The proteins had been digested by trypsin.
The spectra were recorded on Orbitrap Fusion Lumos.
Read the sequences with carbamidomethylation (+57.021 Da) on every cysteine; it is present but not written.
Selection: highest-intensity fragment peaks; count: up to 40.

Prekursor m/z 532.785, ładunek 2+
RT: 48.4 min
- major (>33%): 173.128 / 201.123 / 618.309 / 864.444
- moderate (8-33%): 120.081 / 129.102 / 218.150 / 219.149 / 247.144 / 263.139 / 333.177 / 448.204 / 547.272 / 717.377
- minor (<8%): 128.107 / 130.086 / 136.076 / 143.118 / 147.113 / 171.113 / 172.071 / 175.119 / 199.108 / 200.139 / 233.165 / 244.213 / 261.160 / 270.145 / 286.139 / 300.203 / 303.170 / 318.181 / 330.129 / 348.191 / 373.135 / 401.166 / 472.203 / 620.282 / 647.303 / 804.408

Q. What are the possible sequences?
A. TVFVAVDDAK
Reliability: confident

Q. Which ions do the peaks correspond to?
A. 147.113 is y1 +K; 218.150 is y2 +A; 333.177 is y3 +D; 448.204 is y4 +D; 547.272 is y5 +V; 618.309 is y6 +A; 717.377 is y7 +V; 864.444 is y8 +F; 201.123 is b2 +TV; 348.191 is b3 +F; 129.102 is y1-H2O; 130.086 is y1-NH3; 200.139 is y2-H2O; 173.128 is a2; 143.118 is internal-VA-CO; 171.113 is internal-VA; 219.149 is internal-VF-CO; 247.144 is internal-VF; 286.139 is internal-AVD; 318.181 is internal-FVA; 330.129 is internal-VDD; 401.166 is internal-AVDD; 120.081 is F immonium

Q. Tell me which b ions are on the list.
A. b2 and b3.

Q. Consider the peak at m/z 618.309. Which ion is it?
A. The m/z 618.309 peak is y6, meaning the last 6 residues (AVDDAK), charge 1+.

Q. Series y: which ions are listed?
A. y1, y2, y3, y4, y5, y6, y7 and y8.

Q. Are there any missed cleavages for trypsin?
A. No missed sites.